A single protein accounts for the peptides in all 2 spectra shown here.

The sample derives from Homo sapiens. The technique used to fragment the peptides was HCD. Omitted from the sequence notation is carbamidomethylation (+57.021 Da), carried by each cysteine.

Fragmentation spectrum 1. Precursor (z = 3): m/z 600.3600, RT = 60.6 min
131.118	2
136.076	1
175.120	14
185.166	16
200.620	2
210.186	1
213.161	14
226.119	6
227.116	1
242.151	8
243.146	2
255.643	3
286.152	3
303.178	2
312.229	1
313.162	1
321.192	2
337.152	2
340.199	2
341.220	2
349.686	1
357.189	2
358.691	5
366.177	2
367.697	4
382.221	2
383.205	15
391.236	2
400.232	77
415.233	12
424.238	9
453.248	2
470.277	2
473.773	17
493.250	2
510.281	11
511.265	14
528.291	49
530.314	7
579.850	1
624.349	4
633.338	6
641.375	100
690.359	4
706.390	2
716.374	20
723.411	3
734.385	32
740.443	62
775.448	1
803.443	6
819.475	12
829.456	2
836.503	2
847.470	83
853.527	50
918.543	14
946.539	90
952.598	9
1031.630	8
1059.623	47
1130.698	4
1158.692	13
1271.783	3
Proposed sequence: [+42.0106]-ASRLYTLVLVLQPQR
Certainty: very strong
Explained peaks:
131.118	2	none
136.076	1	Imm-Y
175.120	14	y1
185.166	16	internal LV-CO
200.620	2	y3^2
210.186	1	none
213.161	14	internal LV
226.119	6	internal QP
227.116	1	none
242.151	8	internal LQ
243.146	2	none
255.643	3	none
286.152	3	y2-NH3
303.178	2	y2
312.229	1	internal VLV
313.162	1	none
321.192	2	y5^2
337.152	2	none
340.199	2	none
341.220	2	internal VLQ
349.686	1	none
357.189	2	b3
358.691	5	b6-H2O^2
366.177	2	none
367.697	4	b6^2
382.221	2	y3-H2O
383.205	15	y3-NH3
391.236	2	none
400.232	77	y3
415.233	12	b7-H2O^2
424.238	9	b7^2
453.248	2	b4-NH3
470.277	2	b4
473.773	17	b8^2
493.250	2	none
510.281	11	y4-H2O
511.265	14	y4-NH3
528.291	49	y4
530.314	7	b9^2
579.850	1	b10^2
624.349	4	y5-NH3
633.338	6	b5
641.375	100	y5
690.359	4	none
706.390	2	a6
716.374	20	b6-H2O
723.411	3	y6-NH3
734.385	32	b6
740.443	62	y6
775.448	1	none
803.443	6	none
819.475	12	a7
829.456	2	b7-H2O
836.503	2	y7-NH3
847.470	83	b7
853.527	50	y7
918.543	14	a8
946.539	90	b8
952.598	9	y8
1031.630	8	a9
1059.623	47	b9
1130.698	4	a10
1158.692	13	b10
1271.783	3	b11

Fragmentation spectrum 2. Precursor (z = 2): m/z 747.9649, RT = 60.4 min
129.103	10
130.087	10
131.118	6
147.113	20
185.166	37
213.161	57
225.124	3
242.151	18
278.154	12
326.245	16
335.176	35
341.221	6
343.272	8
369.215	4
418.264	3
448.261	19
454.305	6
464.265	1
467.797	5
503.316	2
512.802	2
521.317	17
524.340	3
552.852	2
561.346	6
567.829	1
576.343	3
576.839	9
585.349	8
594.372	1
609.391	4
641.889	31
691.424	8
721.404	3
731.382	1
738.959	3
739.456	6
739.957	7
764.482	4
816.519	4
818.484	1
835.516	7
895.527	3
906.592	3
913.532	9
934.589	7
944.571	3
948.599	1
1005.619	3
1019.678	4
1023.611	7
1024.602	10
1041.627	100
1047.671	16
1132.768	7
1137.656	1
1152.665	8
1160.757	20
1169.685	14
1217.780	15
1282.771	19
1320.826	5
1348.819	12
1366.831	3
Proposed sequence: LVLQPQRVLLGMK
Certainty: very strong
Explained peaks:
129.103	10	y1-H2O
130.087	10	y1-NH3
131.118	6	none
147.113	20	y1
185.166	37	a2
213.161	57	b2
225.124	3	none
242.151	18	internal LQ
278.154	12	y2
326.245	16	b3
335.176	35	y3
341.221	6	internal VLQ
343.272	8	none
369.215	4	none
418.264	3	b7^2
448.261	19	y4
454.305	6	b4
464.265	1	none
467.797	5	b8^2
503.316	2	none
512.802	2	y9-NH3^2
521.317	17	y9^2
524.340	3	b9^2
552.852	2	none
561.346	6	y5
567.829	1	none
576.343	3	none
576.839	9	y10-NH3^2
585.349	8	y10^2
594.372	1	internal PQRVL
609.391	4	b11^2
641.889	31	y11^2
691.424	8	y12^2
721.404	3	none
731.382	1	none
738.959	3	p-H2O^2
739.456	6	p-NH3^2
739.957	7	p-NH3^2 M+1
764.482	4	none
816.519	4	y7
818.484	1	b7-NH3
835.516	7	b7
895.527	3	none
906.592	3	a8
913.532	9	none
934.589	7	b8
944.571	3	y8
948.599	1	none
1005.619	3	none
1019.678	4	a9
1023.611	7	none
1024.602	10	y9-NH3
1041.627	100	y9
1047.671	16	b9
1132.768	7	a10
1137.656	1	none
1152.665	8	y10-NH3
1160.757	20	b10
1169.685	14	y10
1217.780	15	b11
1282.771	19	y11
1320.826	5	a12
1348.819	12	b12
1366.831	3	none

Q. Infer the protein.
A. Oxidized purine nucleoside triphosphate hydrolase (NUDT1, P36639).

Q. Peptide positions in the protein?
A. ASRLYTLVLVLQPQR (3-17), LVLQPQRVLLGMK (11-23).

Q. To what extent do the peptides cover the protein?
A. 13% (21 of 156 residues).